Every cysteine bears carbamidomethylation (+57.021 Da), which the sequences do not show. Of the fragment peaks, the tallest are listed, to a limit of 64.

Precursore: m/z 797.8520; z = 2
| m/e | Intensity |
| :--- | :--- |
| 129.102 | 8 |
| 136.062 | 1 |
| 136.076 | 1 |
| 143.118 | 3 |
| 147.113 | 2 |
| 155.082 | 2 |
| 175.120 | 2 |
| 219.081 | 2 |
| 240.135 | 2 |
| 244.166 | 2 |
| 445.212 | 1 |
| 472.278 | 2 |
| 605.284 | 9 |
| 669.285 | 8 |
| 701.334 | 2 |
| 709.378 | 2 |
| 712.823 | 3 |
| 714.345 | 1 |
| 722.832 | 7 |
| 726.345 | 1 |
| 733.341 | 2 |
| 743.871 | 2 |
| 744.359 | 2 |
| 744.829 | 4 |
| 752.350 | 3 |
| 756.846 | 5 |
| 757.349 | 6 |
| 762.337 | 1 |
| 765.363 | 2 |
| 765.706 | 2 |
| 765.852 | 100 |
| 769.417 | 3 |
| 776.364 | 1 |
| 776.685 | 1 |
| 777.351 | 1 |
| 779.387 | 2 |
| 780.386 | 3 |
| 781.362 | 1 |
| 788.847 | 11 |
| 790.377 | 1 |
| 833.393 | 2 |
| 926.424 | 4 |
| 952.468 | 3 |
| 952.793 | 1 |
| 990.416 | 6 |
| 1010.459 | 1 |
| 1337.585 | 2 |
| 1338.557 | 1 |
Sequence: EM[Oxidation]AREELDACQAR
Probability correct: 90%
Competing matches: none found
Mods: oxidation on M2
Molecular formula: C61H103N21O25S2
Monoisotopic mass: 1593.6875 Da
Mass error: +1.2 ppm
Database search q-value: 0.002
Source protein: Peptide chain release factor 1 (prfA, A0A412XTP8)
Organism: Bacteroides intestinalis
Precursor neutral mass: 1593.689 Da
Fragment assignments: 175.120 (y1+) | 605.284 (y5+) | 701.334 (y12-CH4SO++) | 733.341 (y12++) | 765.852 (prec-CH4SO++) | 788.847 (prec-H2O++) | 833.393 (y7+) | 926.424 (b8-CH4SO+) | 990.416 (b8+)

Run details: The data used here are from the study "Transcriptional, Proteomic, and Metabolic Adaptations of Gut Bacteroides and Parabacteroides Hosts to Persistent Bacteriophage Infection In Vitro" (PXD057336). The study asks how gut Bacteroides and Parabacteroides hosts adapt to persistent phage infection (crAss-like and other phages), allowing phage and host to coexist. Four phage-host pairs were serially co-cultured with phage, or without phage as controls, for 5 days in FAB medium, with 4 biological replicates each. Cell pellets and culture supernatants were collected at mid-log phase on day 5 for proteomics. Proteins were proteolysed with trypsin. MS2 spectra: HCD, acquired on Orbitrap Exploris 480.